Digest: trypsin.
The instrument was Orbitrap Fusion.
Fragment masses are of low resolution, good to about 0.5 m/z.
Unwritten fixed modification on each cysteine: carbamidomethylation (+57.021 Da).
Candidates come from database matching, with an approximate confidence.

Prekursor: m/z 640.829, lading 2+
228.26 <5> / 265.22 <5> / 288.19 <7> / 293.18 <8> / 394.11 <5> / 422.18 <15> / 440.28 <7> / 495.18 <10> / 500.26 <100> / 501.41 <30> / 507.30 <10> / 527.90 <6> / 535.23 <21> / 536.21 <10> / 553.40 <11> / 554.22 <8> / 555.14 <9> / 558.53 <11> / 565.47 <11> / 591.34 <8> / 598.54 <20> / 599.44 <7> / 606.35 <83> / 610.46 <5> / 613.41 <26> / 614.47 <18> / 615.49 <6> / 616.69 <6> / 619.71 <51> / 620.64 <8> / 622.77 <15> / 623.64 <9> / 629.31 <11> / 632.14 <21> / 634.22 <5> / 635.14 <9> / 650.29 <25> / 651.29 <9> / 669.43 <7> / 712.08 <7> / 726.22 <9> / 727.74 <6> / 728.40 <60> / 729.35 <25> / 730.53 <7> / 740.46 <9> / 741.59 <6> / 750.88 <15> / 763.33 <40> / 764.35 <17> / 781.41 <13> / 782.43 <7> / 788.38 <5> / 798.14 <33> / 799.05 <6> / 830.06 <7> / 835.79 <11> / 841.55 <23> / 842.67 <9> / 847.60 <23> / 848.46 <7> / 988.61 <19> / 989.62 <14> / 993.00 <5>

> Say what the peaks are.
288.19 -> y(2) +LR, 500.26 -> y(4) +PD, 613.41 -> y(5) +L, 728.40 -> y(6) +D, 841.55 -> y(7) +I, 988.61 -> y(8) +F, 293.18 -> b(2) +EY, 440.28 -> b(3) +F, 553.40 -> b(4) +I, 781.41 -> b(6) +DL, 422.18 -> b(3)-H2O, 535.23 -> b(4)-H2O, 650.29 -> b(5)-H2O, 763.33 -> b(6)-H2O, 265.22 -> a(2), 632.14 -> parent-H2O²⁺, 501.41 -> y(4) iso1, 651.29 -> b(5)-H2O iso1, 729.35 -> y(6) iso1, 764.35 -> b(6)-H2O iso1, 782.43 -> b(6) iso1, 842.67 -> y(7) iso1, 989.62 -> y(8) iso1

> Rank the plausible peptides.
- EYFIDLPDLR (confidence 99%)

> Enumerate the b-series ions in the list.
b2, b3, b4 and b6.